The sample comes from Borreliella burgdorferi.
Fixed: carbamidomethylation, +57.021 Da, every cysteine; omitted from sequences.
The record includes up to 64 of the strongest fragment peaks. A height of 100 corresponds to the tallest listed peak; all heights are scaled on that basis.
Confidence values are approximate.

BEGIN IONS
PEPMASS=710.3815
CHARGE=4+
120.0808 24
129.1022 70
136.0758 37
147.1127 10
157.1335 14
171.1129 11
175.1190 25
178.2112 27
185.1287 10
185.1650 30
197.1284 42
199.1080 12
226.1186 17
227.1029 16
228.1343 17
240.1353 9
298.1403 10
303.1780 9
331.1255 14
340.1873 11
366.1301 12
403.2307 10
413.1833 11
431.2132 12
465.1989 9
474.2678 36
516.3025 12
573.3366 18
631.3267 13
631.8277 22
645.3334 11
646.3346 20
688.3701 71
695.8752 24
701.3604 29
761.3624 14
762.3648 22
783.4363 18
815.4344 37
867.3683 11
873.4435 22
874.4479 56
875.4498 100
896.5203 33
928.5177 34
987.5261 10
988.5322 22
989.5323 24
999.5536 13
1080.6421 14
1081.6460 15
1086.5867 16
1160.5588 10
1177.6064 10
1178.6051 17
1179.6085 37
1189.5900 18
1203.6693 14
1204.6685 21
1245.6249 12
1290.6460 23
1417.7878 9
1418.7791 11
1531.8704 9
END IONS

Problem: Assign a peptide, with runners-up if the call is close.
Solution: AIENIKNIIAPELEGM[Oxidation]SALNQVAIDR
Confidence: very strong
Could also be: none close

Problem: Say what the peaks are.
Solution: a2 157.1335, y1 175.1190, b2 185.1287, int(APE) 298.1403, int(PEL) 340.1873, y3 403.2307, y4 474.2678, y5 573.3366, b7 783.4363, y7 815.4344, b8 896.5203, y8 928.5177, y9 999.5536, b10 1080.6421, b10 isotope 1081.6460, y10 1086.5867, y12 1290.6460

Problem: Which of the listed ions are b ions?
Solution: b2, b7, b8 and b10.

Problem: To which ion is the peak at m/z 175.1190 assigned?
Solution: The peak at m/z 175.1190 is assigned to y1, which represents the last residue (R), charge 1+.

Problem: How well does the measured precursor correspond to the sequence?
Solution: Calc. m/z 710.3812, error +0.4 ppm.

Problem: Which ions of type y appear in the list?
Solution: y1, y3, y4, y5, y7, y8, y9, y10 and y12.